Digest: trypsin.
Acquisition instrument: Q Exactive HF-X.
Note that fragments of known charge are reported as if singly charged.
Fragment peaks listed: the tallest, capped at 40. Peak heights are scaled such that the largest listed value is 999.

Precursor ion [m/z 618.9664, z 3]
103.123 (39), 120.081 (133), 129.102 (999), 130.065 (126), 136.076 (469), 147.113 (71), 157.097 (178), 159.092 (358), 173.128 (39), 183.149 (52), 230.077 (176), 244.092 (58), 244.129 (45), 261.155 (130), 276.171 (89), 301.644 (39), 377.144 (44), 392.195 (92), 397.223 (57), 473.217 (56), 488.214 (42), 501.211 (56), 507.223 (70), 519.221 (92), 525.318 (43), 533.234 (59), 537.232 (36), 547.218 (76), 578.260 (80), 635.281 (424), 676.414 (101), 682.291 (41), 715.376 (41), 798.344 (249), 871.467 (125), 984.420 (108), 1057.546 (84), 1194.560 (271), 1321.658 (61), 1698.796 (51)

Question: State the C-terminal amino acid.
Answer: Lysine, written K.

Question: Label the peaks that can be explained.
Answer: y(1) +K = 147.11; y(2) +N = 261.16; y(3) +M = 392.20; y(4) +D = 507.22; y(5) +A = 578.26; y(6) +G = 635.28; y(7) +Y = 798.34; y(8) +W = 984.42; y(10) +PI = 1194.56; y(14) = 1698.80; b(2) +GV = 157.10; b(5) +DNF = 533.23; b(8) +KPI = 871.47; b(9) +W = 1057.55; a(2) = 129.10; a(3) = 244.13; internal DN = 230.08; internal GAD = 244.09; internal FK = 276.17; internal DNF = 377.14; internal PIW = 397.22; internal KPIW = 525.32; imm(F) = 120.08; imm(Y) = 136.08; imm(W) = 159.09

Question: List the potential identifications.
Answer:
* GVDNFKPIWYGADMNK	0.99

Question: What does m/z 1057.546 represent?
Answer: m/z 1057.546 is b(9): the first 9 residues (GVDNFKPIW), charge 1+.